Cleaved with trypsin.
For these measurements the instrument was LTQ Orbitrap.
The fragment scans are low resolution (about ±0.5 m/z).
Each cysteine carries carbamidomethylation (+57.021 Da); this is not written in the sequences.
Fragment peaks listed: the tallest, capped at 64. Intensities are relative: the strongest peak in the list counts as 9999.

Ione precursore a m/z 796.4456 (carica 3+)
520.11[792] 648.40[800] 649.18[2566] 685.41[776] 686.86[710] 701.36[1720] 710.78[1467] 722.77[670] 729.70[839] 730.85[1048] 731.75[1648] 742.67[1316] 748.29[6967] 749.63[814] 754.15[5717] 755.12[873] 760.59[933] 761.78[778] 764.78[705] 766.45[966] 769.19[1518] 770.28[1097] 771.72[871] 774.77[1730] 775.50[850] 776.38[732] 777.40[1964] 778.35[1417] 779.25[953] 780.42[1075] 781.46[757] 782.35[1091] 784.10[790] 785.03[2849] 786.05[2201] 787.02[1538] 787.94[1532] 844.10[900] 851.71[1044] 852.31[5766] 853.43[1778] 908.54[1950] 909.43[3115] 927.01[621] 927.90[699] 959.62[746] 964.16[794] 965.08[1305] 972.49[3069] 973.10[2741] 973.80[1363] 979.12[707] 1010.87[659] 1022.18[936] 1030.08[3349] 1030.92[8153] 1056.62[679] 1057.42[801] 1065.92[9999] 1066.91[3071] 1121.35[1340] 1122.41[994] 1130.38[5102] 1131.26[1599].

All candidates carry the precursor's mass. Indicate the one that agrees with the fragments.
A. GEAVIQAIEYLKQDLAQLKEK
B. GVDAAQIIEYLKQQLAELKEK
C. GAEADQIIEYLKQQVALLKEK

GAEADQIIEYLKQQVALLKEK (C). Matched b and y ions by option: 6 for A, 3 for B and 14 for C.

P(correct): 99%
Marked peaks: 685.41 = b7 | 701.36 = y6 | 730.85 = y12 2+ or b13 2+ | 754.15 = y19 3+ | 780.42 = b8-H2O | 844.10 = b15 2+ | 852.31 = y14 2+ | 908.54 = y15 2+ | 909.43 = b9-H2O | 927.01 = b17-H2O 2+ | 972.49 = y16 2+ | 1030.08 = y17 2+ | 1065.92 = y18 2+ | 1121.35 = b20 2+ or y19-H2O 2+ | 1130.38 = y19 2+